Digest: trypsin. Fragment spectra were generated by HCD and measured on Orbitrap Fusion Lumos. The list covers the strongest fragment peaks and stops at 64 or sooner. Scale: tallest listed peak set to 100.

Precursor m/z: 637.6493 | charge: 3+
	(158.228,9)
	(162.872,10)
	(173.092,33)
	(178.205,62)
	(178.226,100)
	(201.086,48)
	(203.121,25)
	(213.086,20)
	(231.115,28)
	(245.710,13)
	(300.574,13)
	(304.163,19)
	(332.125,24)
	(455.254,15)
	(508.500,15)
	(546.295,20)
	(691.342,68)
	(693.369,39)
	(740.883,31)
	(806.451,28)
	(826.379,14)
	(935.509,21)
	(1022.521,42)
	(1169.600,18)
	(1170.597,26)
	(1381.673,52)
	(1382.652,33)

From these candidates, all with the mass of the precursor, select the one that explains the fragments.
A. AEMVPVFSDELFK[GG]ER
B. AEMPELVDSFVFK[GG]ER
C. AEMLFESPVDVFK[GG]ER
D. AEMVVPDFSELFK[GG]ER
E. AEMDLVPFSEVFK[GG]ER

The answer is D.

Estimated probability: 99%
Peak identities:
- y10++, 691.342
- y10+, 1381.673
- b2+, 201.086
- y7+, 1022.521
- y4+, 693.369
- a2+, 173.092
- y11++, 740.883
- y5+, 806.451
- int. MV, 231.115
- y8+ 13C, 1170.597
- int. MV-CO, 203.121
- b3+, 332.125
- y6+, 935.509
- int. PD, 213.086
- y3+, 546.295
- y2+, 304.163
- y8+, 1169.600